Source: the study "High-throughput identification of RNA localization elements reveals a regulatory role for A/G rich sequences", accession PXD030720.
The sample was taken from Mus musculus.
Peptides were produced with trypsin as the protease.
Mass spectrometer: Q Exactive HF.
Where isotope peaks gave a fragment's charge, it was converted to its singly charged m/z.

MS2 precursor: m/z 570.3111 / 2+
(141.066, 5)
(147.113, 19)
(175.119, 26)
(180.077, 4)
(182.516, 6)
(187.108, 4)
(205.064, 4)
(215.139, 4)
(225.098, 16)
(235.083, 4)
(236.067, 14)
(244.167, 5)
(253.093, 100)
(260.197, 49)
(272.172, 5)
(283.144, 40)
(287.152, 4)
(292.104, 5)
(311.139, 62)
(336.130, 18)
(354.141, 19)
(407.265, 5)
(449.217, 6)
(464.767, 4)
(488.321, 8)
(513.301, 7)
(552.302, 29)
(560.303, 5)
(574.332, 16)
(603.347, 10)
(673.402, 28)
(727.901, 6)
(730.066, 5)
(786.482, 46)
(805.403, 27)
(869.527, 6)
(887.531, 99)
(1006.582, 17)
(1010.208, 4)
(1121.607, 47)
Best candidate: DHTLVQTVAR (99%)
Monoisotopic mass: 1138.6095 Da; Error: -1.6 ppm; Share of listed intensity explained: 52%; Bond coverage: 5 of 9; Order not fixed by the main ion series: D1-H2, Q6-A9
Interpreted peaks: 175.119 -> y1, 215.139 -> internal-TL, 225.098 -> a2, 235.083 -> b2-H2O, 253.093 -> b2, 336.130 -> b3-H2O, 354.141 -> b3, 449.217 -> b4-H2O, 574.332 -> y5, 673.402 -> y6, 786.482 -> y7, 869.527 -> y8-H2O, 887.531 -> y8, 1006.582 -> y9-H2O